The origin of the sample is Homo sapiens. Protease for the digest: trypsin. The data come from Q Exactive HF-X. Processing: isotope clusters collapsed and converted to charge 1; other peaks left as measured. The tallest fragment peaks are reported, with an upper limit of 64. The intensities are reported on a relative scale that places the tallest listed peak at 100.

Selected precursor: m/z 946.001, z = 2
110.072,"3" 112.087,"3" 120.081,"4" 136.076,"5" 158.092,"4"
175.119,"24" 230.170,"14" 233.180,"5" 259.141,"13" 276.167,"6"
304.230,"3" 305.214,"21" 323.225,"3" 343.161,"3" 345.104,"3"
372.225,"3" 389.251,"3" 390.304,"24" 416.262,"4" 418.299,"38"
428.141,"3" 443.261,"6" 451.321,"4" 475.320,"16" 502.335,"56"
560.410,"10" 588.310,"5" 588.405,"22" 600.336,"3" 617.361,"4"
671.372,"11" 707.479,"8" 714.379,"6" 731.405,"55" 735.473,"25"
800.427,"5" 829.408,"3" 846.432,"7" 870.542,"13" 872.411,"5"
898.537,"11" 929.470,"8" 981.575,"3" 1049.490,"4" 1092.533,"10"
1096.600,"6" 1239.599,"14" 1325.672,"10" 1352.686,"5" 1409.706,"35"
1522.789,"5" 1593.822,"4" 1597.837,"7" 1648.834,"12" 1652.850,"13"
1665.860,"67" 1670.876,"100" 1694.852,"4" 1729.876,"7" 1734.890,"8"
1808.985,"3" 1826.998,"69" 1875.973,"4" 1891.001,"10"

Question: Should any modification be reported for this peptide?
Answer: Yes, namely a TMTpro tag on the N-terminus and oxidation on M6.

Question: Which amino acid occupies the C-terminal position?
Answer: Arginine (R)

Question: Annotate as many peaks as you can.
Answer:
mz,ion
112.087,imm R-NH3
120.081,imm F
136.076,imm Y
158.092,y1-NH3
175.119,y1
259.141,y2-NH3
276.167,y2
305.214,tag ion
343.161,int. NDL
345.104,int. DND
372.225,y3-NH3
389.251,y3
390.304,a1
418.299,b1
475.320,b2
502.335,y4
560.410,a3
588.405,b3
600.336,y5-NH3
617.361,y5
707.479,a4
714.379,y6-NH3
731.405,y6
735.473,b4
829.408,y7-NH3
846.432,y7
870.542,a5
898.537,b5
929.470,y8-CH4SO
981.575,b6-CH4SO
1092.533,y9-CH4SO
1096.600,b7-CH4SO
1239.599,y10-CH4SO
1325.672,b9-CH4SO
1352.686,y11-CH4SO
1409.706,y12-CH4SO
1597.837,b11-H2O
1891.001,prec

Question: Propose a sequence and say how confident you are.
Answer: [TMTpro]-IGLFYM[Oxidation]DNDLITR
How sure: very strong, 99%

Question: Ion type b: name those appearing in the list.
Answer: b1, b2, b3, b4 and b5.

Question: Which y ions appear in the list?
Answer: y1, y2, y3, y4, y5, y6 and y7.